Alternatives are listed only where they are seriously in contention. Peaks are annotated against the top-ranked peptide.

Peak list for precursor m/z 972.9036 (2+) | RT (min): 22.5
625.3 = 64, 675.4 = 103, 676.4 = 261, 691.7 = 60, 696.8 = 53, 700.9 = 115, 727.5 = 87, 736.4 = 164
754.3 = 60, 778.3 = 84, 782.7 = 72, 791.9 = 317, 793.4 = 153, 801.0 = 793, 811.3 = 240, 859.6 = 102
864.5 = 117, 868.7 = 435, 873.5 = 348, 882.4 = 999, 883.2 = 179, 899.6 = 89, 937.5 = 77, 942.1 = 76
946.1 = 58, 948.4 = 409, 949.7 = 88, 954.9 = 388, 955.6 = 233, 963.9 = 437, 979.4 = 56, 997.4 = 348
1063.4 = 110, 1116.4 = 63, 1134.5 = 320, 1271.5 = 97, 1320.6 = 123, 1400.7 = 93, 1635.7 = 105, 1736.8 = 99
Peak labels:
- 625.3: b6
- 700.9: b13^2+
- 727.5: b14-18^2+
- 736.4: b14^2+
- 793.4: b8-18 or y6-18
- 801.0: b15^2+
- 811.3: y6 or b8
- 864.5: b9-18
- 868.7: y15^2+
- 882.4: b9
- 937.5: y16^2+
- 948.4: y7
- 963.9: p-18^2+
- 979.4: b10-18
- 997.4: b10
- 1063.4: y8
- 1134.5: y9
- 1271.5: b12
- 1320.6: y11
- 1400.7: b13
- 1635.7: y14
- 1736.8: y15
Assignment: AHTGEESVADHHEAEYY
Conf.: high
Mods: none; Formula: C83H113N23O32; Mass error: +0.2 ppm; Matched intensity: 67%; Bond coverage: 11 of 16; Order not fixed by the main ion series: G4-E6, S7-V8

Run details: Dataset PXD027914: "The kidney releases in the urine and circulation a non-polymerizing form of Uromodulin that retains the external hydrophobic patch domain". This one is from Homo sapiens. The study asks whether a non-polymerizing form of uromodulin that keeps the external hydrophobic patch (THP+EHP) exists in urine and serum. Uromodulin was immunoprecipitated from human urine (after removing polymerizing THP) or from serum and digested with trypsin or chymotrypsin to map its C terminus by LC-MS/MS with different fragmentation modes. Recorded for this sample: method: Orbitrap Fusion Lumos, chymotrypsin digest, CID. Digest: chymotrypsin. Fragmentation used: CID. Fragment tolerance: 0.5 m/z.